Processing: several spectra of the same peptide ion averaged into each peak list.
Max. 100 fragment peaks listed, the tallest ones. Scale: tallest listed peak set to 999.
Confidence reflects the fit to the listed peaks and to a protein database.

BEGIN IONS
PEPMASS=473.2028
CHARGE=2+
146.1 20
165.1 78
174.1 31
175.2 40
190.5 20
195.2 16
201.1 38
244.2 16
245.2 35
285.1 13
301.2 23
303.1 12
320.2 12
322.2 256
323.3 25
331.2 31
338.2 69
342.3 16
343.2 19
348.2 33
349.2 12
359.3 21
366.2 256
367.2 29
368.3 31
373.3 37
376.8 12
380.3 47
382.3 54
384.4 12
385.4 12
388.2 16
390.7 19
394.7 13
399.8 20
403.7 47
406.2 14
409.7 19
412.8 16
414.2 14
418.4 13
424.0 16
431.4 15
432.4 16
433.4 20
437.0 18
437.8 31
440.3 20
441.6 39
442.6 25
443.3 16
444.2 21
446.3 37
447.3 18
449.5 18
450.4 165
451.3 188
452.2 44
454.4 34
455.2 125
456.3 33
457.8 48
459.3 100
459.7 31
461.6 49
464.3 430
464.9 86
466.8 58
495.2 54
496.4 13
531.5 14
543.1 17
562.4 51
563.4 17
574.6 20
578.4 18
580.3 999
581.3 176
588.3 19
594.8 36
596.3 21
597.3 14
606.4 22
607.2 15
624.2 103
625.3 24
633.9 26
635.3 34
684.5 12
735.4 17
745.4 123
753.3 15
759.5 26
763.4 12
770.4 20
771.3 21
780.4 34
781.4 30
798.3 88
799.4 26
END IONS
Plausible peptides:
#1 YTTEEM(+15.99)R, fairly confident, 90%
PTMs: oxidation on M6 | Share of listed intensity explained: 52% | Bonds covered: 4 of 6 | Protein match: RNA polymerase II elongation factor ell1 (ell1, Q9P7X2) | Position in protein: 463-469 | Species: Schizosaccharomyces pombe | Order taken from the database: Y1-T3
Fragment matches: 580.3 y4, 464.3 prec-H2O^2+, 366.2 b3, 322.2 y2, 451.3 y3, 581.3 y4 M+1, 624.2 b5, 338.2 a3, 495.2 b4, 452.2 y3 M+1, 175.2 y1, 348.2 b3-H2O, 367.2 b3 M+1, 625.3 b5 M+1, 596.3 a5, 771.3 b6, 496.4 b4 M+1

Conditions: Sample species: Schizosaccharomyces pombe. Fragmented by CID. Fragments were measured at unit resolution, so match them within 0.5 m/z.